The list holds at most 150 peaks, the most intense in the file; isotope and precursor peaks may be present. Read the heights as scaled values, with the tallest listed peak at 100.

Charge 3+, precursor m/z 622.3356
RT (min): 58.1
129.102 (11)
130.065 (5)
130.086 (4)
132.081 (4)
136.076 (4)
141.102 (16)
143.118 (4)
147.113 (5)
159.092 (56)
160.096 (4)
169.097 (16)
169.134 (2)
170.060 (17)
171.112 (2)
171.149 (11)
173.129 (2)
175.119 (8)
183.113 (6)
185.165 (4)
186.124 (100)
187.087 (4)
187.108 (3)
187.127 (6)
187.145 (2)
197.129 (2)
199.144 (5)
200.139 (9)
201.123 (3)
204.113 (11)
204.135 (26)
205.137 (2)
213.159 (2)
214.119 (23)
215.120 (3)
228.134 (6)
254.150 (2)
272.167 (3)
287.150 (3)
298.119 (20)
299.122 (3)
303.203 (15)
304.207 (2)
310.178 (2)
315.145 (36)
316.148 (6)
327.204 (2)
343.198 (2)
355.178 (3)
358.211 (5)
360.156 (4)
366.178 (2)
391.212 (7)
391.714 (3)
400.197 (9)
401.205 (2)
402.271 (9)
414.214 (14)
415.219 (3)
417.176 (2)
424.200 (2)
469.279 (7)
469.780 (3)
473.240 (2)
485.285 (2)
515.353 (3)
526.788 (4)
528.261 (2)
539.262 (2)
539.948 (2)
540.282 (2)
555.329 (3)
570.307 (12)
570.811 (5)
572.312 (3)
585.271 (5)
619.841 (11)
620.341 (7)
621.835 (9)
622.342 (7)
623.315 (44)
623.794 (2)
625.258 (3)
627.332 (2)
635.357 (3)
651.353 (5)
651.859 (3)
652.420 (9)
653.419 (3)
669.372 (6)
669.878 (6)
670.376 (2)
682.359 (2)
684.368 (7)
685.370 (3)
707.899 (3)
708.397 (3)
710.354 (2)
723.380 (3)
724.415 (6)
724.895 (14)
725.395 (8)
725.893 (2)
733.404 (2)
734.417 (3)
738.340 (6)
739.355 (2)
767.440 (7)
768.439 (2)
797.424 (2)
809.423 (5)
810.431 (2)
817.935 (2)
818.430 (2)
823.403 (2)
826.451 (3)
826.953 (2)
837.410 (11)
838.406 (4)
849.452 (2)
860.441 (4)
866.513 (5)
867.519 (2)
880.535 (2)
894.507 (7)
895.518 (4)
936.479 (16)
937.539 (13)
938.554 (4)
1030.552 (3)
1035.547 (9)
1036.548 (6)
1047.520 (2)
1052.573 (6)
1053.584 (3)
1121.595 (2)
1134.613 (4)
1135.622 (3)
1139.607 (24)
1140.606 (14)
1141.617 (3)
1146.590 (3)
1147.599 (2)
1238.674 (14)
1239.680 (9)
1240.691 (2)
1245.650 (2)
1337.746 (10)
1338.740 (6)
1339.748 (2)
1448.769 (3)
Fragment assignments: y1 +K = 147.113 | y2 +G = 204.135 | y3 +V = 303.203 | y4 +V = 402.271 | y5 +I = 515.353 | y6 +H = 652.420 | y7 +D = 767.440 | y9 +GL = 937.539 | y9^2 = 469.279 | y10 +D = 1052.573 | y10^2 = 526.788 | y11 +S = 1139.607 | y11^2 = 570.307 | y12 +V = 1238.674 | y12^2 = 619.841 | y13 +V = 1337.746 | y13^2 = 669.372 | y14^2 +Q = 733.404 | y15^2 +W = 826.451 | b2 +NV = 214.119 | b3 +W = 400.197 | b4 +Q = 528.261 | y1-18 = 129.102 | y1-17 = 130.086 | y2-17 = 187.108 | y10-17 = 1035.547 | y11-18 = 1121.595 | y14-17 = 1448.769 | y14-17^2 = 724.895 | y15-17^2 = 817.935 | a2 = 186.124 | int(GL-28) = 143.118 | int(GL) = 171.112 | int(VV-28) = 171.149 | int(IV-28) = 185.165 | int(VV) = 199.144 | int(QV-28) = 200.139 | int(IV) = 213.159 | int(QV) = 228.134 | int(WQ-28) = 287.150 | int(WQ) = 315.145 | int(QVV) = 327.204 | int(LDH) = 366.178 | int(VVSD) = 401.205 | int(VWQ) = 414.214 | W immonium = 159.092 | W immonium 13C = 160.096 | a2 13C = 187.127 | y2 13C = 205.137 | b2 13C = 215.120 | y3 13C = 304.207 | int(WQ) 13C = 316.148 | int(VWQ) 13C = 415.219 | y9^2 13C = 469.780 | y11^2 13C = 570.811 | y12^2 13C = 620.341 | y6 13C = 653.419 | y13^2 13C = 669.878 | y13^2 13C2 = 670.376 | y14-17^2 13C = 725.395 | y14-17^2 13C2 = 725.893 | y7 13C = 768.439 | y15-17^2 13C = 818.430 | y15^2 13C = 826.953 | y10-17 13C = 1036.548 | y10 13C = 1053.584 | y11 13C = 1140.606 | y11 13C2 = 1141.617 | y12 13C = 1239.680 | y12 13C2 = 1240.691 | y13 13C = 1338.740 | y13 13C2 = 1339.748
First choice: NVWQVVSDGLDHIVVGK
How sure: 99%
Mods: none; Calculated monoisotopic mass: 1863.9843 Da; Intensity explained: 62%; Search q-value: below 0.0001; Protein: Energy-dependent translational throttle protein EttA (ettA, Q0RPN7); Taxon: Frankia alni; Measured neutral mass: 1863.985 Da; Order not shown by the fragments: N1-V2, G9-L10

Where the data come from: The biological material was derived from Frankia alni ACN14a. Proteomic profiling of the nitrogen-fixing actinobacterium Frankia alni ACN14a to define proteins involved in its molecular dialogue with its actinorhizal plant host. Conditions of this sample: strain: ACN14a. Enzyme used for proteolysis: trypsin. Instrument of acquisition: Q Exactive.